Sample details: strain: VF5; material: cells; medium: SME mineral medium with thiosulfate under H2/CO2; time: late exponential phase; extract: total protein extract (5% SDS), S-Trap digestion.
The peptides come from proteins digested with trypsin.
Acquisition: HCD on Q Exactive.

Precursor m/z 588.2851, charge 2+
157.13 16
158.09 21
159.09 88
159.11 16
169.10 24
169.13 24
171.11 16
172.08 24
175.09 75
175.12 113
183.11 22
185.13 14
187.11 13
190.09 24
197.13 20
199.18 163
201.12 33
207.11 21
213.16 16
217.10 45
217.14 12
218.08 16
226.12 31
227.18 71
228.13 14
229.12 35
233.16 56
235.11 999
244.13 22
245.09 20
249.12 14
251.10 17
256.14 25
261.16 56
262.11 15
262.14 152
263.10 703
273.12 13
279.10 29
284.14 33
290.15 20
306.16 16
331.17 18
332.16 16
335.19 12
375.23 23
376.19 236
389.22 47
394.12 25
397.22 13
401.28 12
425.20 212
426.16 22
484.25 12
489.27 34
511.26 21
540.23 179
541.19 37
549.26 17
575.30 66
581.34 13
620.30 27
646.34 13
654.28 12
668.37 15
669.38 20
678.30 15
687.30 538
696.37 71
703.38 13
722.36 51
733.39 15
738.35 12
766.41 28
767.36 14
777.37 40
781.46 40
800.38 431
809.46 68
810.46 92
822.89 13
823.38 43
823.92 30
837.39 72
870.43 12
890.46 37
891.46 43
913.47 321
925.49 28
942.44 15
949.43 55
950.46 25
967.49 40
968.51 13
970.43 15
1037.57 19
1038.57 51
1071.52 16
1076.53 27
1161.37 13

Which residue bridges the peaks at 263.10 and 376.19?
The two peaks differ by 113.09; this matches leucine or isoleucine (L/I), residue mass 113.08.

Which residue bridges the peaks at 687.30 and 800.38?
The gap comes to 113.08. The residue that fits is leucine or isoleucine (L/I), residue mass 113.08.

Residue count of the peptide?
A total of 9 residues.

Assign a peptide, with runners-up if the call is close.
DFLIFDYDK (very strong)

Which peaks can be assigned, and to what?
- a2, 235.11
- b2, 263.10
- y5, 687.30
- y6, 800.38
- y7, 913.47
- b3, 376.19
- y3, 425.20
- y4, 540.23
- internal LI-CO, 199.18
- y2, 262.14
- internal LI, 227.18
- internal FL-CO, 233.16
- internal FL, 261.16
- internal FDYD, 541.19
- b4, 489.27
- internal DY, 279.10
- internal DYD, 394.12
- y2-H2O, 244.13
- b2-H2O, 245.09
- internal DY-CO, 251.10
Likely interfering peptide: IDDRPVIIDFWVDR/3 at m/z 586.98, with y1 175.12, b2 229.12, y2 290.15, y3 389.22, y4 575.30, b6 696.37, y5 722.36, y6 837.39, b9 1037.57